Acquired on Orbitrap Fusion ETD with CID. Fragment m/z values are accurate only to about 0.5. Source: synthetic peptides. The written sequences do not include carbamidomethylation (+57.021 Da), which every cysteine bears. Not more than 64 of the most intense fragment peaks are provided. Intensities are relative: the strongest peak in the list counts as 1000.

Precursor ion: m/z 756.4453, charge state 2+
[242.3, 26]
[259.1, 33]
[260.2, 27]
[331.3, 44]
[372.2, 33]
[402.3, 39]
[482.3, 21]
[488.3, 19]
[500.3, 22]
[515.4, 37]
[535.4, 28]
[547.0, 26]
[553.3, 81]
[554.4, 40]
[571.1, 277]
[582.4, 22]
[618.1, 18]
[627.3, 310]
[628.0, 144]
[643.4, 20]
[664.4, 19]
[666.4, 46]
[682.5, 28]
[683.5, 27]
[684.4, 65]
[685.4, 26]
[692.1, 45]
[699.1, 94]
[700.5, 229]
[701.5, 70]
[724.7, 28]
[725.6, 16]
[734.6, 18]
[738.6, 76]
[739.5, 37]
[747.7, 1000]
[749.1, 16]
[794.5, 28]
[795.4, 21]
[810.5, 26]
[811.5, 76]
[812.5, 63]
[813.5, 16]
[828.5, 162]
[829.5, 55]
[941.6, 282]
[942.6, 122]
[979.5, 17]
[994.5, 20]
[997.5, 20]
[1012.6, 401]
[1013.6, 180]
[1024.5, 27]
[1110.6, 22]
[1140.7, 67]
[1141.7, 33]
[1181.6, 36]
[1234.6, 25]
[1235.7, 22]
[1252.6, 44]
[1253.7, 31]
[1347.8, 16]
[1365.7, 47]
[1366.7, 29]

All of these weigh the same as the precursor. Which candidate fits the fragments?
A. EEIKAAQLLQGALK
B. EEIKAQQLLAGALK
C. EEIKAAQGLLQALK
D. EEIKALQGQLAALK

Option D: EEIKALQGQLAALK. The counts of b and y ions that match are 16 for A, 19 for B, 17 for C and 24 for D.

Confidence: very strong
Ion assignments: 260.2 = y2 | 331.3 = y3 | 402.3 = y4 | 515.4 = y5 | 643.4 = y6 | 700.5 = y7 | 828.5 = y8 | 941.6 = y9 | 1012.6 = y10 | 1140.7 = y11 | 692.1 = y13²⁺ | 259.1 = b2 | 372.2 = b3 | 500.3 = b4 | 684.4 = b6 | 812.5 = b7 | 997.5 = b9 | 1110.6 = b10 | 1181.6 = b11 | 1252.6 = b12 | 242.3 = y2-H2O | 810.5 = y8-H2O | 811.5 = y8-NH3 | 482.3 = b4-H2O | 553.3 = b5-H2O | 666.4 = b6-H2O | 794.5 = b7-H2O | 979.5 = b9-H2O | 1234.6 = b12-H2O | 1347.8 = b13-H2O | 571.1 = y11²⁺ or b5 | 627.3 = y12²⁺ or b12²⁺ | 747.7 = prec-H2O²⁺ | 685.4 = b6 M+1 | 701.5 = y7 M+1 | 813.5 = b7 M+1 | 829.5 = y8 M+1 | 942.6 = y9 M+1 | 1013.6 = y10 M+1 | 1141.7 = y11 M+1 | 1253.7 = b12 M+1